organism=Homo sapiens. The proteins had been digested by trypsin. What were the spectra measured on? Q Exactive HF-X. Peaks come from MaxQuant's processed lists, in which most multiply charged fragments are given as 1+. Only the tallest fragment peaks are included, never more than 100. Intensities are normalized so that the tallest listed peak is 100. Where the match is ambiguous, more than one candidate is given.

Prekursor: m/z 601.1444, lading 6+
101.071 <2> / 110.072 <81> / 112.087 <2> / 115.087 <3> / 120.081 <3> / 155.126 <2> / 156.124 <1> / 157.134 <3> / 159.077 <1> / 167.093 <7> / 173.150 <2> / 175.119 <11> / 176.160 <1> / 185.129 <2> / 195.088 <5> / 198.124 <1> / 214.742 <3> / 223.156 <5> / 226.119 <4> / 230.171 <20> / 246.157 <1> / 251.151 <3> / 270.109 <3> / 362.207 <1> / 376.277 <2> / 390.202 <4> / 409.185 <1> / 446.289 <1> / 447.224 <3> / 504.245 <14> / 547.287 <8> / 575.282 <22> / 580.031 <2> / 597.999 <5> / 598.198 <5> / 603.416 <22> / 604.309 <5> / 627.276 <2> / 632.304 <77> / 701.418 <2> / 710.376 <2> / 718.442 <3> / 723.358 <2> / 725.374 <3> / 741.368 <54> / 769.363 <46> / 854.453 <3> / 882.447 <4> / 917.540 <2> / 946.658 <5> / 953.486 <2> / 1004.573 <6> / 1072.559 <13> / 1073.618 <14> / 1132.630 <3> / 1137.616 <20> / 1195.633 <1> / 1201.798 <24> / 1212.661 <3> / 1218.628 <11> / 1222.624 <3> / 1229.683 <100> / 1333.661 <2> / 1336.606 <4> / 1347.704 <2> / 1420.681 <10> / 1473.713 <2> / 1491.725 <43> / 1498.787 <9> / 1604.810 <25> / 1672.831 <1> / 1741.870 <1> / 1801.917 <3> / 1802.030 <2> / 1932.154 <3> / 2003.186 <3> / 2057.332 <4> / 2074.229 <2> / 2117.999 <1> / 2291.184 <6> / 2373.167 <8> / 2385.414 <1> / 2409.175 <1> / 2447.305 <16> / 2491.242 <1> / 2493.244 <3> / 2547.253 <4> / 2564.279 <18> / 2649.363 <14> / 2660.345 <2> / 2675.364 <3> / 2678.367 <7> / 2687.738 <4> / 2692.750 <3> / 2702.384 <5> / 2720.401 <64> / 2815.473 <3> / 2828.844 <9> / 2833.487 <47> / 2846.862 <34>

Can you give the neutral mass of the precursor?
Evaluating 6 × (m/z − 1.00728) gives 3600.823 Da.

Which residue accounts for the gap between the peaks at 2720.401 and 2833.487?
The peaks are 113.086 apart, matching leucine or isoleucine (L/I) with residue mass 113.084.

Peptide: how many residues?
The peptide has 27 residues.

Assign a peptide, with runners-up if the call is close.
[TMT6plex]-C[Carbamidomethyl]GGAGHIASDC[Carbamidomethyl]K[TMT6plex]FQRPGDPQSAQDK[TMT6plex]AR (0.99)

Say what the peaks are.
175.119 (y1 +R) | 246.157 (y2 +A) | 603.416 (y3 +K[TMT6plex]) | 718.442 (y4 +D) | 917.540 (y6 +AQ) | 1004.573 (y7 +S) | 1132.630 (y8 +Q) | 1229.683 (y9 +P) | 1498.787 (y12 +PGD) | 2447.305 (y17) | 2649.363 (y19 +SD) | 2720.401 (y20 +A) | 2833.487 (y21 +I) | 390.202 (b1 +[TMT6plex]-C[Carbamidomethyl]) | 447.224 (b2 +G) | 504.245 (b3 +G) | 575.282 (b4 +A) | 632.304 (b5 +G) | 769.363 (b6 +H) | 882.447 (b7 +I) | 953.486 (b8 +A) | 1672.831 (b12) | 2373.167 (b18) | 701.418 (y4-NH3) | 1212.661 (y9-NH3) | 2702.384 (y20-H2O) | 2815.473 (y21-H2O) | 362.207 (a1) | 547.287 (a4) | 604.309 (a5) | 741.368 (a6) | 854.453 (a7) | 157.134 (int. IA-CO) | 159.077 (int. AS) | 167.093 (int. GH-CO) | 185.129 (int. IA) | 195.088 (int. GH) | 198.124 (int. PQ-CO) | 223.156 (int. HI-CO) | 226.119 (int. PQ) | 251.151 (int. HI) | 270.109 (int. PGD) | 627.276 (int. PQSAQD) | 101.071 (Imm-Q) | 110.072 (Imm-H) | 112.087 (Imm-R-NH3) | 120.081 (Imm-F) | 230.171 (tag ion)

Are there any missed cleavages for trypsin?
The number of missed sites is 2: after K12 and K25.